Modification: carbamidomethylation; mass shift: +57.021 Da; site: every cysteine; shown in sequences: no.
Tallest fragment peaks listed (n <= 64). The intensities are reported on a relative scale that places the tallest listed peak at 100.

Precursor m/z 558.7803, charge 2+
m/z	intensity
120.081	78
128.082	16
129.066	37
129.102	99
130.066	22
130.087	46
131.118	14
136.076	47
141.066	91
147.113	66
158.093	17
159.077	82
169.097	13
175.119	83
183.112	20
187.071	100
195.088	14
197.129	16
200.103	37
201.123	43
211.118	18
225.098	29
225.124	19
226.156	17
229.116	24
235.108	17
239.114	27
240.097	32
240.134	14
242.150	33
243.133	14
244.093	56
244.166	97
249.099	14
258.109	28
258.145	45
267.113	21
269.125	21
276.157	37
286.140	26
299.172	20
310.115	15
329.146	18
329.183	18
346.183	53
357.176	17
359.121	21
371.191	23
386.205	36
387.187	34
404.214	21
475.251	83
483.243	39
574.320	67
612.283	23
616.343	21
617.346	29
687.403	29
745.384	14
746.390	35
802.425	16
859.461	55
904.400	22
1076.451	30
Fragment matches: 147.113 y(1) +K; 276.157 y(2) +E; 404.214 y(3) +Q; 475.251 y(4) +A; 574.320 y(5) +V; 687.403 y(6) +I; 802.425 y(7) +D; 187.071 b(2) +AD; 258.109 b(3) +A; 129.102 y(1)-H2O; 130.087 y(1)-NH3; 258.145 y(2)-H2O; 386.205 y(3)-H2O; 387.187 y(3)-NH3; 240.097 b(3)-H2O; 159.077 a(2); 244.093 internal-DAG; 286.140 internal-GDI; 299.172 internal-VAQ; 329.146 internal-AQE; 357.176 internal-AGDI; 359.121 internal-DAGD
Putative peptide: ADAGDIVAQEK - 99%
Mods: none
Formula: C46H77N13O19
Calculated mass: 1115.5459 Da
Precursor mass error: +0.2 ppm
Explained intensity: 43%
Bonds covered: 9 of 10
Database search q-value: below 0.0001
Protein: Bifunctional polymyxin resistance protein ArnA (arnA, B4ETL7)
Position in protein: 139-149
Residues the ladder does not order: A1-D2

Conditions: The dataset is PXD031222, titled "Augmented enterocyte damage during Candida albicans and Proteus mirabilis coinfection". The study's record names Candida albicans and Proteus mirabilis HI4320. Recorded for this sample: strain: HI4320; medium: KBM cell culture medium; treatment: none (unconditioned medium); time: 5 h. Proteins were digested with trypsin. MS/MS acquired on Q Exactive HF.